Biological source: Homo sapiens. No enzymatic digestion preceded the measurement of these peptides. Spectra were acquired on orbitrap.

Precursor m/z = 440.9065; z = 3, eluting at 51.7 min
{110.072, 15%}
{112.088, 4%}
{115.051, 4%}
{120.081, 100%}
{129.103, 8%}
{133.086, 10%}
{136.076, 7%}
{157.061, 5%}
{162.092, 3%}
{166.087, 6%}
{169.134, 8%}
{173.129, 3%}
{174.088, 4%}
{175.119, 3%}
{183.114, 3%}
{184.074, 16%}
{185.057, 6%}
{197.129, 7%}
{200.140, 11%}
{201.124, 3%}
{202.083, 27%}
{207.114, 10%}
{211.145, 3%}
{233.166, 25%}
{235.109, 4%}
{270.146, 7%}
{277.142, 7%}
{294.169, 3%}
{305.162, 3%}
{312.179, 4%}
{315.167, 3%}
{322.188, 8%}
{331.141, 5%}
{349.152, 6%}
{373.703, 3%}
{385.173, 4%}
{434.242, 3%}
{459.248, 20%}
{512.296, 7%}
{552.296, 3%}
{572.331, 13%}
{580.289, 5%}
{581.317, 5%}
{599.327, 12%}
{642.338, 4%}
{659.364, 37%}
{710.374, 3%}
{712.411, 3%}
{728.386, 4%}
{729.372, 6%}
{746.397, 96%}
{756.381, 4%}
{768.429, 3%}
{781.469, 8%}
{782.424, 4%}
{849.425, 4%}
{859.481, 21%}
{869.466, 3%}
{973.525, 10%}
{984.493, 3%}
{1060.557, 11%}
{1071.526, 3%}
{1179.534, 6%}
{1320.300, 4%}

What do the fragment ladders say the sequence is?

With m/z 440.9065 and charge 3+, the precursor has a neutral mass of 1319.698 Da.

y-ion ladder, read starting at the C-terminus, from H2O plus a proton (19.018):
y1 166.087: +147.069 = F
y2 322.188: +156.101 = R
y3 459.248: +137.060 = H
y4 572.331: +113.083 = L/I
y5 659.364: +87.033 = S
y6 746.397: +87.033 = S
y7 859.481: +113.084 = L/I
y8 973.525: +114.044 = N
y9 1060.557: +87.032 = S
MH+ exceeds the last y ion by 260.15, corresponding to tentatively F + L/I, order unknown

The steps fix <gap 260.15>SNLSSLHRF, where a mass stands for residues that they leave open. Mass does not tell L from I, so L stands for either.

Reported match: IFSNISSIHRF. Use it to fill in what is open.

260.15 Da is IF, whose residues add up to 260.152.
Peptide mass: 1319.699 Da (calculated).

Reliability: 0.99
Ions assigned: 110.07 immonium H | 112.09 immonium R-17 | 120.08 immonium F | 166.09 y1 | 173.13 IS-28 internal | 174.09 SN-28 internal | 183.11 IS-18 internal | 184.07 SN-18 internal | 201.12 IS internal | 202.08 SN internal | 207.11 FS-28 internal | 233.17 a2 | 235.11 FS internal | 294.17 HR internal | 305.16 y2-17 | 315.17 SNI internal | 322.19 y2 | 331.14 FSN-18 internal | 349.15 FSN internal | 373.70 y6^2 | 459.25 y3 | 572.33 y4 | 642.34 y5-17 | 659.36 y5 | 728.39 y6-18 | 729.37 y6-17 | 746.40 y6 | 859.48 y7 | 973.53 y8 | 1060.56 y9